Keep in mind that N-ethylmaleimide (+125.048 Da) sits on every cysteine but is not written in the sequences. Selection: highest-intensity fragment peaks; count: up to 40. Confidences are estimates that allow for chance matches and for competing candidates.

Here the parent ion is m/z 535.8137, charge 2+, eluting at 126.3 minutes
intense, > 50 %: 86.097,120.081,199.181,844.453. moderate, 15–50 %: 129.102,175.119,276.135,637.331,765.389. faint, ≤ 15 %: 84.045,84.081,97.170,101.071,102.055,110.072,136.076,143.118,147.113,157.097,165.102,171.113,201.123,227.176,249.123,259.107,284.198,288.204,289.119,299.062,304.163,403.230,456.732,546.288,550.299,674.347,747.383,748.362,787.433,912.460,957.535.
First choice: LLGLQEEIR (confident, 99%)
Formula: C47H83N13O15
Precursor mass error: -0.3 ppm
Share of listed intensity explained: 45%
Backbone bonds with an ion: 7 of 8
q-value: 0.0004
From protein: Homeotic protein female sterile (fs(1)h, P13709)
Taxon: Drosophila melanogaster
Observed mass: 1069.613 Da
Residues the ladder does not order: none
Identified fragments:
* 84.05 = imm E-H2O
* 86.10 = imm L/I
* 101.07 = imm Q
* 102.06 = imm E
* 143.12 = internal LG-CO
* 171.11 = internal LG
* 175.12 = y1
* 199.18 = a2
* 227.18 = b2
* 284.20 = b3
* 288.20 = y2
* 546.29 = y4
* 674.35 = y5
* 787.43 = y6
* 844.45 = y7
* 957.54 = y8
Likely also present: GVFQSFVER, charge 2, m/z 534.78; its peaks: b2 157.10, y2 304.16, y3 403.23, y4 550.30, y5 637.33, b7 765.39, y7 912.46

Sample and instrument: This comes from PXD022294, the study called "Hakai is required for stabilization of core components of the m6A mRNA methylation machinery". Biological source: Drosophila melanogaster. Experimental condition: strain: S2R+; material: cells; genotype: control knockdown (lacZ dsRNA). The digestion used trypsin. Instrument: Q Exactive Plus (fragmentation by HCD).